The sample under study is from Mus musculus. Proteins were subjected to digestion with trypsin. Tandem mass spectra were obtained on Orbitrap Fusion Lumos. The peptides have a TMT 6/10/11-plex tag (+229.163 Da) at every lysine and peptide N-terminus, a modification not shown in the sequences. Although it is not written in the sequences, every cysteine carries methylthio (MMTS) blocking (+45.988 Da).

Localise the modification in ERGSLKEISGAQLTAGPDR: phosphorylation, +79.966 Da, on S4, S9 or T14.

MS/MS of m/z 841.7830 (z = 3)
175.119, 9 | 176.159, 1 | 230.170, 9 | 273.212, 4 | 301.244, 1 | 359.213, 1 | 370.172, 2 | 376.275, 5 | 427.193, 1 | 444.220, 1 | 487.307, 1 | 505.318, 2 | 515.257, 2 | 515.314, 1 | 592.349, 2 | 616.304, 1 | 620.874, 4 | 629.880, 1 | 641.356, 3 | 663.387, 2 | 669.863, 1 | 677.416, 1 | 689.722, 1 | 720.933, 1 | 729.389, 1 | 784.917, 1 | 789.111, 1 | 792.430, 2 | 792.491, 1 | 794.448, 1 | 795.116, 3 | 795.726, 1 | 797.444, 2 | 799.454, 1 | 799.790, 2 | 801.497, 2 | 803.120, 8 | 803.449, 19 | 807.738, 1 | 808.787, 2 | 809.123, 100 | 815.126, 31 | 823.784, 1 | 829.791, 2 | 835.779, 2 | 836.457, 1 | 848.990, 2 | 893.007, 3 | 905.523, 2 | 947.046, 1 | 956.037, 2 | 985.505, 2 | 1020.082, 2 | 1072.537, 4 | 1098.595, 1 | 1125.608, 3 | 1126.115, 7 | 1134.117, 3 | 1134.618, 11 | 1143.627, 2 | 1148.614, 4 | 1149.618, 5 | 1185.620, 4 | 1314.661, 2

Looking at y15++ at 893.007, y11 at 1072.537 and y12 at 1185.620, the match is with S4, not with S9. The fragment evidence, y15++ at 893.007, y11 at 1072.537 and y12 at 1185.620, agrees with S4 but not with T14. Assigned site S4: ERGS(ph)LKEISGAQLTAGPDR.

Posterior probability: 0.99
What each peak is: 175.119 y1 +R; 444.220 y4 +GPD; 515.257 y5 +A; 616.304 y6 +T; 729.389 y7 +L; 985.505 y10 +GAQ; 1072.537 y11 +S; 1185.620 y12 +I; 1314.661 y13 +E; 836.457 y14++ +K; 893.007 y15++ +L; 359.213 b1 +E; 515.314 b2 +R; 370.172 b4++ +GS(ph); 669.863 b7++ +LKE; 427.193 y4-NH3; 956.037 y17-H3PO4++; 641.356 b4-H3PO4; 620.874 b7-H3PO4++; 677.416 b8-H3PO4++; 720.933 b9-H3PO4++; 848.990 b12-H3PO4++; 1020.082 b16-H3PO4++; 1126.115 b18-H3PO4++; 809.123 p-H3PO4+++; 835.779 p-H2O+++; 487.307 int. KE; 230.170 intact tag